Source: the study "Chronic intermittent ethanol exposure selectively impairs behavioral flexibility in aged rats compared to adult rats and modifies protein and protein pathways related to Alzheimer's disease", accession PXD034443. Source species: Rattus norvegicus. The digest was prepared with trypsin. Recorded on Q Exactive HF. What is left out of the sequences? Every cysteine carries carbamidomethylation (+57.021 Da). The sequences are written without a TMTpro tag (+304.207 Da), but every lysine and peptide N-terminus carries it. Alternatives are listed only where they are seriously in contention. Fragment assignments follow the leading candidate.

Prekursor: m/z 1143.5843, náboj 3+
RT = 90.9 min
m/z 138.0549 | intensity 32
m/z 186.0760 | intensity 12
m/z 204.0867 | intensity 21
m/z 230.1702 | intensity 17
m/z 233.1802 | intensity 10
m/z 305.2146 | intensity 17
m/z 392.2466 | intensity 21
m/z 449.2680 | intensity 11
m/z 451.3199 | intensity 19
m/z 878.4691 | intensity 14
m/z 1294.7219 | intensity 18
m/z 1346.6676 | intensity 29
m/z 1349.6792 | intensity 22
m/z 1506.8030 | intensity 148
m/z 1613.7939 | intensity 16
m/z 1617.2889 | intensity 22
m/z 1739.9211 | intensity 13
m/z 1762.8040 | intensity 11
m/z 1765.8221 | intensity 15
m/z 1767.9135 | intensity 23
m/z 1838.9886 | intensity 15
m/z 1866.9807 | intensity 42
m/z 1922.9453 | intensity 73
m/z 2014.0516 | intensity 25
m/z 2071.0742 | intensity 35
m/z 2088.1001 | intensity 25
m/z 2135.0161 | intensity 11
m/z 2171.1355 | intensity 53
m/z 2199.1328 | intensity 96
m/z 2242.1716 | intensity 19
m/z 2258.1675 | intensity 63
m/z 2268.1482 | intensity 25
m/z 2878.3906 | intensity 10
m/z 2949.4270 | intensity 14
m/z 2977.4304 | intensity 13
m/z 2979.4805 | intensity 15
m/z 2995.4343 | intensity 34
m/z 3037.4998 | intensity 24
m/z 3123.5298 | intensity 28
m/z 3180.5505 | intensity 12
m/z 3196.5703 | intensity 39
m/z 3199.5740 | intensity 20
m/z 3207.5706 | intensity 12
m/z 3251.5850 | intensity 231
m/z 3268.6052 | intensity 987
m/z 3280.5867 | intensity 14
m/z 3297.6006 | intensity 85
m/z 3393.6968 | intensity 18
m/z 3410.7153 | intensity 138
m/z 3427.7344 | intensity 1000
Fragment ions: no ion series assigned
Matches: unidentified